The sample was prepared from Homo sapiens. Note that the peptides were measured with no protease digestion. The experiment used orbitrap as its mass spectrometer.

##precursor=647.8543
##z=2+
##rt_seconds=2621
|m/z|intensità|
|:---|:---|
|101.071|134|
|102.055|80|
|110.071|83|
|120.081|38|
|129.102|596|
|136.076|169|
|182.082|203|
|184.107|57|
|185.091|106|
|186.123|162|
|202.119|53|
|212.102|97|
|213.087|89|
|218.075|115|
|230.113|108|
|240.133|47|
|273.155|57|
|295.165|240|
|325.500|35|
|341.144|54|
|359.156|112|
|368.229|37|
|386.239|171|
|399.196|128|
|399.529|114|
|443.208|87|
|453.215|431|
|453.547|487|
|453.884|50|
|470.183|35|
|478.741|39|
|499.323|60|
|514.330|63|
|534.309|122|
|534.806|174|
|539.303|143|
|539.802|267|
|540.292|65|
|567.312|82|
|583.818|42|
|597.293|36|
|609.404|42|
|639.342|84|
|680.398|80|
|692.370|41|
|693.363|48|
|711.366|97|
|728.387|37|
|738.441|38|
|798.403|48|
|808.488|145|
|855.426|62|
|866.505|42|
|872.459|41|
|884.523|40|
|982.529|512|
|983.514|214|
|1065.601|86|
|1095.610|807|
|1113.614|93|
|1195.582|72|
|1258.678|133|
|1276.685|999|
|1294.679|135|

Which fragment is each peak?
y1: 182.082
y2: 295.165
y5: 567.312
y6: 680.398
y7: 808.488
y9: 1065.601
y10^2: 583.818
b2: 230.113
b3: 359.156
b6: 728.387
b8: 872.459
b10: 1113.614
b2-18: 212.102
b2-17: 213.087
b3-18: 341.144
b4-17: 470.183
b5-18: 597.293
b6-17: 711.366
b7-17: 798.403
b8-17: 855.426
b9-18: 982.529
b9-17: 983.514
b10-18: 1095.610
a1: 101.071
a2: 202.119
precursor-17^2: 639.342
int(GK): 186.123
int(SGK): 273.155
int(KLSG): 386.239
Imm-E: 102.055
Imm-Y: 136.076

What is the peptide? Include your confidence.
QTEQKLSGKLY
Confidence: 99%
Competing matches: n/a

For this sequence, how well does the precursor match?
m/z calculated: 647.8537. Resulting error: +0.9 ppm.

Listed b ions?
b2, b3, b6, b8 and b10.

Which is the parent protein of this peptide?
Kinesin-1 heavy chain (KIF5B, P33176), residues 218 to 228.

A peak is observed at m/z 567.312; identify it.
At m/z 567.312 the ion is y5, which denotes the last 5 residues (SGKLY), charge 1+.